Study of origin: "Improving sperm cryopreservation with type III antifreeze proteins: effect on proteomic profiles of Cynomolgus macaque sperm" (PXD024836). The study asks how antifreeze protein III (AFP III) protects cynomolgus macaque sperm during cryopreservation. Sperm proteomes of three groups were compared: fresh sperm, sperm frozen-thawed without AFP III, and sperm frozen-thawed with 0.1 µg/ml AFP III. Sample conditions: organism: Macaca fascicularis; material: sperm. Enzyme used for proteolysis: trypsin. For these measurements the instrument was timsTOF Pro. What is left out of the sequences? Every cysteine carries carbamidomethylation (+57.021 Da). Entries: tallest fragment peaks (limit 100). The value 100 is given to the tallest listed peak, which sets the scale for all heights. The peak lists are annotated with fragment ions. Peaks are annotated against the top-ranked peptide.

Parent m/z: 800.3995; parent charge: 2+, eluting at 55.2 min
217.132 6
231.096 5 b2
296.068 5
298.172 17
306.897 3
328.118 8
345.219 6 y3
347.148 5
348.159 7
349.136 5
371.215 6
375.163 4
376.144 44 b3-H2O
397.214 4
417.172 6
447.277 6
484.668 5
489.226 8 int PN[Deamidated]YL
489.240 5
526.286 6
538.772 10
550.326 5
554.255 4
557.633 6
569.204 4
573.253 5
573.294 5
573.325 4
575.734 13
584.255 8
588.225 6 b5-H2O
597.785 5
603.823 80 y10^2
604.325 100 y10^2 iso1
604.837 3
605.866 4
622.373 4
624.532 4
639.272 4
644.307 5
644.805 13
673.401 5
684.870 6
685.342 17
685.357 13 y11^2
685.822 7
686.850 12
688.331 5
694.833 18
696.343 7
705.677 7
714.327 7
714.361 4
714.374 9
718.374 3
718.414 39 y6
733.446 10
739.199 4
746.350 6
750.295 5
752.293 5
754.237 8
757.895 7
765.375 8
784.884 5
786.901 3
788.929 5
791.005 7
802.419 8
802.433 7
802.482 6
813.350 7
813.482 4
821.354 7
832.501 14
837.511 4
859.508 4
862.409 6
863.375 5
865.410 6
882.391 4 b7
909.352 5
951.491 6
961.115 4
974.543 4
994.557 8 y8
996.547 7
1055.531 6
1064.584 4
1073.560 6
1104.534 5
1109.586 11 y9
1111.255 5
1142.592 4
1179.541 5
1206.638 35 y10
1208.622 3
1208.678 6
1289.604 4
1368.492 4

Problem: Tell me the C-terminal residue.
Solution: Arginine (R)

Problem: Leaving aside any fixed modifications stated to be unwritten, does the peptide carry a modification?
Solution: Yes, namely deamidation on N5.

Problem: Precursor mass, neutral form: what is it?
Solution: First m/z − 1.00728, then × 2: 1598.784 Da.

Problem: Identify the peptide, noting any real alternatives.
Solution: ETYPN[Deamidated]YLPLYVAR [secure, 99%]

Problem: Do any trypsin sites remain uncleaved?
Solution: None.

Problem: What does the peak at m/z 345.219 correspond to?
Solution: The peak at m/z 345.219 is assigned to y3, which represents the last 3 residues (VAR), charge 1+.